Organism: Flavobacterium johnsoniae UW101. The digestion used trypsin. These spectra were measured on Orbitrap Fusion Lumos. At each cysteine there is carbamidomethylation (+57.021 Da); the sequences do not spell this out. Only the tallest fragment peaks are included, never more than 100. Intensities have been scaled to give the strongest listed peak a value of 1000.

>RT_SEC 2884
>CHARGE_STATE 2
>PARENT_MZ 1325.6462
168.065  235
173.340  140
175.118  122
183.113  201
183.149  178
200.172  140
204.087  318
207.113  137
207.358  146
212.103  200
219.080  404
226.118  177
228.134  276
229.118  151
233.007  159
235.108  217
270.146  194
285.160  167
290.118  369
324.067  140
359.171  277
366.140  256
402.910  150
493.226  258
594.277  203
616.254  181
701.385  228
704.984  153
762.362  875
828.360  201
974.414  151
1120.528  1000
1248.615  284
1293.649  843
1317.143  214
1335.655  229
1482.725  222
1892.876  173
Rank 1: AM[Oxidation]AYFDLINLFSKPFNPATSGSDK, 90%
Formula: C121H180N28O37S
Calculated monoisotopic mass: 2649.2785 Da
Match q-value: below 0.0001
Protein: RagB/SusD domain protein (Fjoh_4672, A5FAV5)
Location: 137-160
Species: Flavobacterium johnsoniae
Order not shown by the fragments: A1-M2, Y4-L7, I8-L10, P14-N16, P17-A18, S20-K24
Peak assignments:
207.113  internal AY-CO
212.103  internal NP
219.080  b2+
226.118  b3-CH4SO+
228.134  internal IN
229.118  internal DL
235.108  internal AY
270.146  internal PAT
290.118  b3+
359.171  internal PFN
493.226  y5+
594.277  y6+
762.362  y8+
828.360  b7+
1120.528  y11+
1248.615  y12+
1293.649  precursor-CH4SO++
1317.143  precursor-NH3++
1335.655  y13+
1482.725  y14+